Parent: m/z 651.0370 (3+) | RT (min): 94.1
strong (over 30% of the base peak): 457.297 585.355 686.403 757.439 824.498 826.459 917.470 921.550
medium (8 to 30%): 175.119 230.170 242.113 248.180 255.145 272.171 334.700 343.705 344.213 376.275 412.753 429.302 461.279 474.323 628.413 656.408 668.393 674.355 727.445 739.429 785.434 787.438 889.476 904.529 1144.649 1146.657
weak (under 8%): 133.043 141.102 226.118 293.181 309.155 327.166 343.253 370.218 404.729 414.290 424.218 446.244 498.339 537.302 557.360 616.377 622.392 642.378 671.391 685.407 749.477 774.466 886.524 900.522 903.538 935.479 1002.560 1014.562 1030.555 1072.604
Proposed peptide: (+229.16)-NIQTAC(+57.02)LPPAGTILPR (confidence 0.99)
Modified residues: a TMT 6/10/11-plex tag on the N-terminus and carbamidomethylation on C6
Chemical formula: C83[13C]4H148N23[15N]O24S
Mass error: -1.6 ppm
Explained intensity: 69%
Cleavages seen: 13 of 15
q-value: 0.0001
Protein match: Chymotrypsin-like elastase family member 2A (Cela2a, P05208)
Position in protein: 138-153
Organism: Mus musculus
Neutral mass: 1950.089 Da
Residues the ladder does not order: G11-T12
Identified fragments:
| m/z | ion |
|---|---|
| 175.119 | y1 |
| 272.171 | y2 |
| 498.339 | y4 |
| 656.408 | y6 |
| 727.445 | y7 |
| 824.498 | y8 |
| 412.753 | y8 2+ |
| 921.550 | y9 |
| 461.279 | y9 2+ |
| 344.213 | b1 |
| 457.297 | b2 |
| 585.355 | b3 |
| 686.403 | b4 |
| 757.439 | b5 |
| 917.470 | b6 |
| 1030.555 | b7 |
| 255.145 | y2-NH3 |
| 903.538 | y9-H2O |
| 904.529 | y9-NH3 |
| 668.393 | b4-H2O |
| 739.429 | b5-H2O |
| 429.302 | a2 |
| 557.360 | a3 |
| 889.476 | a6 |
| 1002.560 | a7 |
| 226.118 | PAG internal |
| 327.166 | PAGT internal |
| 424.218 | PPAGT internal |
| 537.302 | PPAGTI internal |
| 133.043 | Imm-C(cam) |
| 230.170 | tag ion |

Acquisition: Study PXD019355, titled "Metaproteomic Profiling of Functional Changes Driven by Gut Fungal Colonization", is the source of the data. Organism(s): Mus musculus. The sample: material: jejunal tissue. The digestion used trypsin. These are HCD spectra acquired on Orbitrap Fusion Lumos.